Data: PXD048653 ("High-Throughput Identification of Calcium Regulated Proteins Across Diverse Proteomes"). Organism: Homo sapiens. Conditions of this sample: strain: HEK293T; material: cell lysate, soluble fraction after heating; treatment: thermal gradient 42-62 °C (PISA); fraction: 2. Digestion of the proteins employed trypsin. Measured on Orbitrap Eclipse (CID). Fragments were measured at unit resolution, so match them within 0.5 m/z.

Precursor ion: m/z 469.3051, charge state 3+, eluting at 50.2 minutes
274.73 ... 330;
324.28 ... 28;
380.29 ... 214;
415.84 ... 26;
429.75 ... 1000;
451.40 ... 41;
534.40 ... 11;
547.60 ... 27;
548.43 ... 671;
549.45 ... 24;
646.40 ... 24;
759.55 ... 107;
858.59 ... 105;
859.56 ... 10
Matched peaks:
  274.73 y2^2
  380.29 b5^2
  429.75 b6^2
  451.40 y1
  548.43 y2
  549.45 y2 isotope
  646.40 b4
  759.55 b5
  858.59 b6
  859.56 b6 isotope
Best match: [TMTpro]-GQVGLVPK[TMTpro] (confidence 0.55) or [TMTpro]-QNVLVPK[TMTpro] (confidence 0.45)